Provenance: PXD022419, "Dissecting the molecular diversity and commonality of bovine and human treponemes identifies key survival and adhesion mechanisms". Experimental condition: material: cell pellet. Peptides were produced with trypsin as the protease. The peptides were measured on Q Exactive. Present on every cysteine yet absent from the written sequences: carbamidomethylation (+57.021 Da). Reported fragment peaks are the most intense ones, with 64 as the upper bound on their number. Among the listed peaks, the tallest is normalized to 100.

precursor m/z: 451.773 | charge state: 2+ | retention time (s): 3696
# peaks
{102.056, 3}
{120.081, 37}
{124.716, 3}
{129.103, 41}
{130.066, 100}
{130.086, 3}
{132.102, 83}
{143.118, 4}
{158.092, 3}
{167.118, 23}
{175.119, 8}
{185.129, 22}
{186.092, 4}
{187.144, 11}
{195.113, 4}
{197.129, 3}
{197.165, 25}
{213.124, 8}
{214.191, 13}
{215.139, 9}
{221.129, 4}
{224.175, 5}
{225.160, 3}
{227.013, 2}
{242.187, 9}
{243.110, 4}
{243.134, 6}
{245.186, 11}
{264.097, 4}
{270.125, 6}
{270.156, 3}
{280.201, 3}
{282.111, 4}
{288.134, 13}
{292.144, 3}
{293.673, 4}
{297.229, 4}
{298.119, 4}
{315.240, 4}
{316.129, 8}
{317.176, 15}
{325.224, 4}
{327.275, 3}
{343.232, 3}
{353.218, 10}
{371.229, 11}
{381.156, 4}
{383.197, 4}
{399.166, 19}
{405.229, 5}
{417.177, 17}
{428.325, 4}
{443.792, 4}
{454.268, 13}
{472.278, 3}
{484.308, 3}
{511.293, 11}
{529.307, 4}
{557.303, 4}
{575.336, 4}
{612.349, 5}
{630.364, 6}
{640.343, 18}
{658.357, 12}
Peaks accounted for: 132.102 y1 | 245.186 y2 | 242.187 b2 | 371.229 b3 | 557.303 b4 | 658.357 b5 | 224.175 b2-18 | 225.160 b2-17 | 353.218 b3-18 | 270.156 b4-18(2+) | 640.343 b5-18 | 214.191 a2 | 343.232 a3 | 630.364 a5 | 399.166 internal EWT-18 | 417.177 internal EWT | 102.056 imm. E
Peptide: KIEWTLL
Confidence in the match: confident
Molecular formula: C44H71N9O11; Theoretical neutral mass: 901.5273 Da; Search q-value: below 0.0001; Source protein: Probable tRNA sulfurtransferase (thiI, A0AA87TEW9); Position in protein: 385-391; Observed mass: 901.531 Da; Residues the ladder does not order: K1-I2